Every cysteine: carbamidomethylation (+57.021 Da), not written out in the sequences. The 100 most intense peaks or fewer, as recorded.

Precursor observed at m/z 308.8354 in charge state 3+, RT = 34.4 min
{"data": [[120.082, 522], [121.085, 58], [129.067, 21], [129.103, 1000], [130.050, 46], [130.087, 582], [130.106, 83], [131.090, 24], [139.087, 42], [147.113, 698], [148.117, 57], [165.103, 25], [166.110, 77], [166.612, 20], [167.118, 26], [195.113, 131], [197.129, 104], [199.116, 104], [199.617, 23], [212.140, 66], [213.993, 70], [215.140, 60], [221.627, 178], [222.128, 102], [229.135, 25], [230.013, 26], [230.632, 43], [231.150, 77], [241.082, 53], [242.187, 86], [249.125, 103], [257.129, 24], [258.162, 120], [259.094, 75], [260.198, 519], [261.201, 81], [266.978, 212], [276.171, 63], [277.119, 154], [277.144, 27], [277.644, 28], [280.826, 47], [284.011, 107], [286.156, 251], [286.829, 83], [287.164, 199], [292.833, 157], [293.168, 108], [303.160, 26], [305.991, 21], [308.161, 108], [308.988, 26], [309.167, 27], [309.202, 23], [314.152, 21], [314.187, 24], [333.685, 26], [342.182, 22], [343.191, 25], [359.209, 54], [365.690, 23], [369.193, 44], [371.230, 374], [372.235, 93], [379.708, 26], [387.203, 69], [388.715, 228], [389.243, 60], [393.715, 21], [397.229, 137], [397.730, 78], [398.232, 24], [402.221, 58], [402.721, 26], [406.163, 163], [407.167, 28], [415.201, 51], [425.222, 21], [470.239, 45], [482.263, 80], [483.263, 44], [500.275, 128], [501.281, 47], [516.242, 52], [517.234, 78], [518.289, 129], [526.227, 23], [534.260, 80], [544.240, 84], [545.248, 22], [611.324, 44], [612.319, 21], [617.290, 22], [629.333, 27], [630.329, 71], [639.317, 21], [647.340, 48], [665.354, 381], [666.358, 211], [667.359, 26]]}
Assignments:
| m/z | ion |
|---|---|
| 120.082 | imm F |
| 121.085 | imm F 13C |
| 129.103 | y(1)-H2O |
| 130.087 | y(1)-NH3 |
| 130.106 | y(1)-H2O 13C |
| 131.090 | y(1)-NH3 13C |
| 147.113 | y(1) |
| 148.117 | y(1) 13C |
| 241.082 | EE-H2O internal |
| 242.187 | y(2)-H2O |
| 249.125 | FE-CO internal |
| 259.094 | EE internal |
| 260.198 | y(2) |
| 261.201 | y(2) 13C |
| 276.171 | KF internal |
| 277.119 | FE internal |
| 303.160 | precursor-NH3+++ |
| 371.230 | y(3)-H2O |
| 372.235 | y(3)-H2O 13C |
| 388.715 | y(6)-NH3++ |
| 389.243 | y(3) |
| 397.229 | y(6)++ |
| 397.730 | y(6)++ 13C |
| 398.232 | y(6)++ 13C2 |
| 406.163 | FEE internal |
| 407.167 | FEE internal 13C |
| 500.275 | y(4)-H2O |
| 501.281 | y(4)-H2O 13C |
| 518.289 | y(4) |
| 534.260 | KFEE internal |
| 647.340 | y(5)-H2O |
| 665.354 | y(5) |
| 666.358 | y(5) 13C |
| 667.359 | y(5) 13C2 |
Putative peptide: MKFEELK
How sure: very strong, 99%
Molecular formula: C42H69N9O12S | Explained intensity: 62% | Bond coverage: 6 of 6 | Neutral mass: 923.484 Da | Stretches of unproven order: none

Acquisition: Sample organism: Homo sapiens. The protease here was trypsin. Peptides were fragmented with HCD.